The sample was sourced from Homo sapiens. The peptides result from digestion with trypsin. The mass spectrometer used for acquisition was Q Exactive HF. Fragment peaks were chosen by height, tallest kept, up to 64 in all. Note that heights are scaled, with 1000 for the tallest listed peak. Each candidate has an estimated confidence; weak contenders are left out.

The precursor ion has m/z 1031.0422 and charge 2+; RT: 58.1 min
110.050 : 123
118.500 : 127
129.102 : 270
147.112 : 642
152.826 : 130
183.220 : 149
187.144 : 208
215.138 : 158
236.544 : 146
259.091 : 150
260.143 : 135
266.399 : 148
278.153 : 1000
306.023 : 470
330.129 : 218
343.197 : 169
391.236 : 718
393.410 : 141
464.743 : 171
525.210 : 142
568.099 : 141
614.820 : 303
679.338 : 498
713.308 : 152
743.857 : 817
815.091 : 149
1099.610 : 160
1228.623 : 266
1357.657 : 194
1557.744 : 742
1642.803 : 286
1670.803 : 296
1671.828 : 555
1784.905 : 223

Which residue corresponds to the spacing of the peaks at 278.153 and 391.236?
The observed gap, 113.083, agrees with the residue mass of leucine or isoleucine (L/I), 113.084.

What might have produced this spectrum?
TLQMLRENLEEEAIIMK, probability 99%

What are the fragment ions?
| m/z | ion |
|---|---|
| 129.10 | y1-H2O |
| 147.11 | y1 |
| 187.14 | a2 |
| 215.14 | b2 |
| 259.09 | int EE |
| 260.14 | y2-H2O |
| 278.15 | y2 |
| 330.13 | int EEA |
| 343.20 | b3 |
| 391.24 | y3 |
| 614.82 | b10^2 |
| 679.34 | b11^2 |
| 743.86 | b12^2 |
| 1099.61 | b9 |
| 1228.62 | b10 |
| 1357.66 | b11 |
| 1557.74 | b13 |

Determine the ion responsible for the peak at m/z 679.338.
m/z 679.338: b11^2, the first 11 residues (TLQMLRENLEE), charge 2+.

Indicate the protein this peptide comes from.
NADH dehydrogenase [ubiquinone] 1 alpha subcomplex subunit 13 (NDUFA13, Q9P0J0), residues 83 to 99.

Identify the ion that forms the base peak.
The signal at m/z 278.153 corresponds to y2, namely the last 2 residues (MK), charge 1+.